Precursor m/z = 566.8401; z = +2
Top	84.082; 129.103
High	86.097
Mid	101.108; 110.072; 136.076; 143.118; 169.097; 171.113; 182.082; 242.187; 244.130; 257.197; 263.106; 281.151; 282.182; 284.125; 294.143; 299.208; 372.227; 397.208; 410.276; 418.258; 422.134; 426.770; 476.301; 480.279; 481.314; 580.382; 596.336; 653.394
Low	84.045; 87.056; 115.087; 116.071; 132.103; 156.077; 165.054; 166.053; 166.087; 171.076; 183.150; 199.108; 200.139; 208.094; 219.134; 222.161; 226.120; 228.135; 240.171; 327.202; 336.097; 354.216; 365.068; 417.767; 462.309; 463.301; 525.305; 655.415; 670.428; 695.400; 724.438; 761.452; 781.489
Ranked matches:
  KKDPAIKAVY: 0.99
Elemental formula: C53H89N13O14
Theoretical neutral mass: 1131.6652 Da
Explained intensity: 53%
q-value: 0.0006
Protein: Serine-glyoxylate transaminase (sgaA, A0A0K2GGS4)
Residues: 124-133
Residues the ladder does not order: P4-I6
Assigned peaks:
84.082  immonium K-NH3
86.097  immonium L/I
101.108  a1
136.076  immonium Y
182.082  y1
240.171  b2-NH3
257.197  b2
281.151  y2
282.182  internal PAI
284.125  internal DPA
299.208  internal KAV
327.202  b6²⁺
354.216  b3-H2O
372.227  b3
397.208  internal DPAI
410.276  internal PAIK
417.767  b8-H2O²⁺
418.258  b8-NH3²⁺
426.770  b8²⁺
476.301  b9²⁺
480.279  y4
481.314  internal PAIKA
580.382  internal PAIKAV
653.394  b6
761.452  y7
781.489  b7

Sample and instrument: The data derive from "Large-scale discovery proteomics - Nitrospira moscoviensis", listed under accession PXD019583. Taxon: Nitrospira moscoviensis. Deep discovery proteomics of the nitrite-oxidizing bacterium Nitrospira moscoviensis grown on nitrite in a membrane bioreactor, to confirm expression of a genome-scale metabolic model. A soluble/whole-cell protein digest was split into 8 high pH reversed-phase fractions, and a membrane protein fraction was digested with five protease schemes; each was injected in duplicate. Sample details: strain: M-1; genome: NZ_CP011801.1; material: cells; medium: NOB mineral salts medium with nitrite; setting: membrane bioreactor, steady state; extract: membrane protein fraction (DDM solubilised). Enzymatic digestion was performed using chymotrypsin. The instrument used was Q Exactive.